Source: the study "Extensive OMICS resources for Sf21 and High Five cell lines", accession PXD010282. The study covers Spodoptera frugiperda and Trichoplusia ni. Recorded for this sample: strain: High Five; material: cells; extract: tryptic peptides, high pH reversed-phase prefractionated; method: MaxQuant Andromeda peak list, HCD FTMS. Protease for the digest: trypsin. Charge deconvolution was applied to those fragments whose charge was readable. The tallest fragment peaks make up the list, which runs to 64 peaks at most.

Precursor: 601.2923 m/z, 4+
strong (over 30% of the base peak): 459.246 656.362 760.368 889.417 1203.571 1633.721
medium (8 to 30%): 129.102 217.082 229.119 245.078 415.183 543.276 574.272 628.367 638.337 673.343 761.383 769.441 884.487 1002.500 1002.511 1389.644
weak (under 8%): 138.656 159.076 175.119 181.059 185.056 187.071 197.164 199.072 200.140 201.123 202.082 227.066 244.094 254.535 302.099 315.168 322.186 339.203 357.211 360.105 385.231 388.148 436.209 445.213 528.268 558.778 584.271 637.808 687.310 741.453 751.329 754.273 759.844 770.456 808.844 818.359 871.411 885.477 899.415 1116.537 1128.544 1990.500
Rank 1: KLDEGLLDEDASNIESVDHFR [firm, 99%]
PTMs: none
Error: +0.1 ppm
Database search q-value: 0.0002
From protein: Disks large-associated protein 5 (LOC113498094, A0A7E5VZM5)
Species: Trichoplusia ni
Observed mass: 2401.140 Da
Identified fragments:
ion	m/z
b6	656.362
y7	889.417
y10	1203.571
y6	760.368
y14	1633.721
y3	459.246
y12	1389.644
b8	884.487
DE internal	245.078
b5	543.276
b7	769.441
y8	1002.500
y4	574.272
a6	628.367
y5	673.343
LD internal	229.119
ES internal	217.082
LDEG internal	415.183
y7-H2O	871.411
SN internal	202.082
y13^2+	759.844
y14-NH3^2+	808.844
y7^2+	445.213
y1	175.119
y11^2+	637.808
y9	1116.537
y9^2+	558.778
EG internal	187.071
y2	322.186
DED internal	360.105
b10	1128.544
y13-NH3^2+	751.329
LD-CO internal	201.123
y7-H2O^2+	436.209
DEG internal	302.099
AS internal	159.076
a7	741.453
b3	357.211
SNI internal	315.168
b3-H2O	339.203
b7^2+	385.231
DASN internal	388.148
DE-H2O internal	227.066
ES-H2O internal	199.072